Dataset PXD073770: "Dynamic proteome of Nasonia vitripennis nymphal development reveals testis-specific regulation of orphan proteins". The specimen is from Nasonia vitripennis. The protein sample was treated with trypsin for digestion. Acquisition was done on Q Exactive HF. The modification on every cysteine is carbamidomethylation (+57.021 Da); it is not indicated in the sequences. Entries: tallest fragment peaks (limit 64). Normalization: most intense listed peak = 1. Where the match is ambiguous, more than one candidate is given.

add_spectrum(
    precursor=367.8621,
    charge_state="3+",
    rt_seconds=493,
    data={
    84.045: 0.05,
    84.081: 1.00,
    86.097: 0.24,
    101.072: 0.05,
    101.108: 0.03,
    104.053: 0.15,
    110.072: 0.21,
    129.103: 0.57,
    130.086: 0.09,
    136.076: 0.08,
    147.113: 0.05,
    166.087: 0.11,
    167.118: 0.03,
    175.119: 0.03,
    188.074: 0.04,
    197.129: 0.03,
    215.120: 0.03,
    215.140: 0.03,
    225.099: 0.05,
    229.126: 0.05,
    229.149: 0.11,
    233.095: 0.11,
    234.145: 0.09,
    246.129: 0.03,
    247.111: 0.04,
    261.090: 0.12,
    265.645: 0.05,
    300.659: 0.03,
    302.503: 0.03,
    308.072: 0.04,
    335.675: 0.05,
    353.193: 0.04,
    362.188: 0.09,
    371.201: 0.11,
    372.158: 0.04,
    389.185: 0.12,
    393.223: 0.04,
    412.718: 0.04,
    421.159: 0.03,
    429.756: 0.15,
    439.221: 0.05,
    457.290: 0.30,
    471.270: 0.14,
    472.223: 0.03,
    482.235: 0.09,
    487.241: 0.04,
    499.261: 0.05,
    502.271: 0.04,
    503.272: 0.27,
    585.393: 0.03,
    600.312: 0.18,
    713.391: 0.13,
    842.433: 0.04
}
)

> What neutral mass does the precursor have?
The expression (m/z − 1.00728) × 3 evaluates to 1100.564 Da.

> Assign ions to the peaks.
y1 at 147.11, y2 at 234.15, y3 at 371.20, y4 at 499.26, y5 at 600.31, y5(2+) at 300.66, y6 at 713.39, y7 at 842.43, y8(2+) at 487.24, b3 at 389.19, b4 at 502.27, y1-H2O at 129.10, y1-NH3 at 130.09, y3-H2O at 353.19, y4-NH3 at 482.24, y7-H2O(2+) at 412.72, b3-NH3 at 372.16, a1 at 101.11, parent-NH3(3+) at 362.19, imm E-H2O at 84.05, imm K-NH3 at 84.08, imm L/I at 86.10, imm Q at 101.07, imm M at 104.05, imm H at 110.07

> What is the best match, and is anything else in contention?
KMEITQHSK
Assignment confidence: very strong

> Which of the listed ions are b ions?
b3 and b4.